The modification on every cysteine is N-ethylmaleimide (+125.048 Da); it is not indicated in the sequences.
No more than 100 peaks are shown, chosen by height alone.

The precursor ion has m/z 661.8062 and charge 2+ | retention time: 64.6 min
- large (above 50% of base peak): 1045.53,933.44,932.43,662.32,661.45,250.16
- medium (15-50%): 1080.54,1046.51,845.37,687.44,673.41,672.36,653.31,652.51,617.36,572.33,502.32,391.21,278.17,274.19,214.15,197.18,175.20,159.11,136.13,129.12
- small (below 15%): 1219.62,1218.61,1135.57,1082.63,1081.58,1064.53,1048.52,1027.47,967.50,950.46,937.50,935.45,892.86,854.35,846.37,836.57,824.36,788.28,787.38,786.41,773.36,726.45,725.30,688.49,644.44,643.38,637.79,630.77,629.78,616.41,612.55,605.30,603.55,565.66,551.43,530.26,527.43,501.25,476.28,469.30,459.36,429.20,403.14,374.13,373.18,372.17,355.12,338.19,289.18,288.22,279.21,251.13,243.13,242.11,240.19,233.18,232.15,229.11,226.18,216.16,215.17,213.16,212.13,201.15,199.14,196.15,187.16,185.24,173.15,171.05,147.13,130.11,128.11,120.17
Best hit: NYLSCDVEVR, 0.99
PTMs: only the fixed ones; Calculated mass: 1321.5973 Da; Error: +0.4 ppm; Intensity explained: 39%; Bonds covered: 8 of 9; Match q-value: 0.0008; Protein: Glycerol-3-phosphate dehydrogenase, mitochondrial (GPD2, P43304); Protein positions: 381-390; Protein's organism: Homo sapiens; Observed mass: 1321.598 Da
Ion assignments: 136.13 (imm Y), 175.20 (y1), 250.16 (a2), 274.19 (y2), 278.17 (b2), 373.18 (b3-H2O), 374.13 (b3-NH3), 391.21 (b3), 403.14 (y3), 502.32 (y4), 617.36 (y5), 845.37 (y6), 846.37 (y6 isotope), 932.43 (y7), 933.44 (y7 isotope), 1027.47 (y8-H2O), 1045.53 (y8), 1046.51 (y8 isotope)

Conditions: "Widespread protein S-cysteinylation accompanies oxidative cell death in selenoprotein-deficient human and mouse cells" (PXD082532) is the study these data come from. Species in the dataset: Homo sapiens and Mus musculus. The study asks whether disrupting selenocysteine metabolism upstream of GPX4 drives oxidative cell death, measuring protein S-cysteinylation. PSTK-knockout human HT-1080 cells and Txnrd1-knockout mouse Pfa1 cells were treated with or without buthionine sulfoximine to deplete glutathione, in the presence of liproxstatin-1, and cysteinylated, NEM-capped and unmodified cysteines were quantified in the same run. In situ TCA precipitation, lysis with NEM thiol blocking, acetone re-precipitation, in-gel trypsin digestion; C18 nanoLC 130-min gradient, Orbitrap Fusion Lumos with FAIMS (-40/-55/-70 V), DDA with HCD and ion-trap MS2. Recorded for this sample: extract: in-gel tryptic digest. Digestion was done with trypsin. Fragmentation by HCD; spectra measured on Orbitrap Fusion Lumos. Fragment tolerance: 0.5 m/z.